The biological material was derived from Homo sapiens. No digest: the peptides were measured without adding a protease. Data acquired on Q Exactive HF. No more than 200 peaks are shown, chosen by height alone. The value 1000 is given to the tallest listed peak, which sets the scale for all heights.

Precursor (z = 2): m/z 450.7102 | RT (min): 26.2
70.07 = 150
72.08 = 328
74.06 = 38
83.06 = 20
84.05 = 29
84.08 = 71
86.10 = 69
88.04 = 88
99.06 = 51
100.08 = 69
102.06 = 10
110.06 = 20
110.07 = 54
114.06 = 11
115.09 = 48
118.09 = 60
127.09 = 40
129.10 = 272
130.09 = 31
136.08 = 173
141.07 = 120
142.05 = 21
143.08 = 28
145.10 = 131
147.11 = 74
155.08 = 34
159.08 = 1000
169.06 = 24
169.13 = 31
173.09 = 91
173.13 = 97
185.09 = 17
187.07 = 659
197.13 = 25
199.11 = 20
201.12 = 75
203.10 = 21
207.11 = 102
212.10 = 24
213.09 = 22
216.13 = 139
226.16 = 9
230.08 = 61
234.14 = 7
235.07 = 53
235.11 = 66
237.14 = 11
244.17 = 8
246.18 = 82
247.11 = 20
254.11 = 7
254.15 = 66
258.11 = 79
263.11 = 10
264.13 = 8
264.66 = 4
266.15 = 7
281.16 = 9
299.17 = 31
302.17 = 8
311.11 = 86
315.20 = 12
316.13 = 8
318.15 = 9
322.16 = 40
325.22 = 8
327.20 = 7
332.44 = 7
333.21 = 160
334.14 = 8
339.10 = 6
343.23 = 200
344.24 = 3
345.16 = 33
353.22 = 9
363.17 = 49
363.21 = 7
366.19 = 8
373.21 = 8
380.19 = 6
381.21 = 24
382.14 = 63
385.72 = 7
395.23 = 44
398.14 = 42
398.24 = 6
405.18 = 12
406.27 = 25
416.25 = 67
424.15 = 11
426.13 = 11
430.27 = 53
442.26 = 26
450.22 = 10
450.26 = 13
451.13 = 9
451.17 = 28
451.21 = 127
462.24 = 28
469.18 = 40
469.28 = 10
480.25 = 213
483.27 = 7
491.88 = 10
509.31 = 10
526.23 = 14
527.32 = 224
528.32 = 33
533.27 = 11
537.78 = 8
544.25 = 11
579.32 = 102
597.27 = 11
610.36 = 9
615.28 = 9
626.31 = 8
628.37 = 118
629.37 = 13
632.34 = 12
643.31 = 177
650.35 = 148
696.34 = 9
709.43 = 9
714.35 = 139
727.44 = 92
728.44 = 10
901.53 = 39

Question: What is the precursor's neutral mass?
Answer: Multiplying (m/z − 1.00728) by 2 gives a neutral mass of 899.406 Da.

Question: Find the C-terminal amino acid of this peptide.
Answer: Valine (V).

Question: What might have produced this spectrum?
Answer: DAAYM(ox)SKV (almost certain, 99%)

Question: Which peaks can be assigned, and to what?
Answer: 118.09 = y1 +V | 246.18 = y2 +K | 333.21 = y3 +S | 480.25 = y4 +M(ox) | 643.31 = y5 +Y | 322.16 = y5 2+ | 714.35 = y6 +A | 187.07 = b2 +DA | 258.11 = b3 +A | 100.08 = y1-H2O | 315.20 = y3-H2O | 416.25 = y4-CH4SO | 462.24 = y4-H2O | 579.32 = y5-CH4SO | 650.35 = y6-CH4SO | 696.34 = y6-H2O | 169.06 = b2-H2O | 88.04 = a1 | 159.08 = a2 | 115.09 = AA-CO internal | 143.08 = AA internal | 207.11 = AY-CO internal | 216.13 = SK internal | 235.07 = M(ox)S internal | 235.11 = AY internal | 311.11 = YM(ox) internal | 345.16 = M(ox)SK-H2O internal | 363.17 = M(ox)SK internal | 382.14 = AYM(ox) internal | 398.14 = YM(ox)S internal | 469.18 = AYM(ox)S internal | 526.23 = YM(ox)SK internal | 72.08 = immonium V | 84.08 = immonium K-NH3 | 136.08 = immonium Y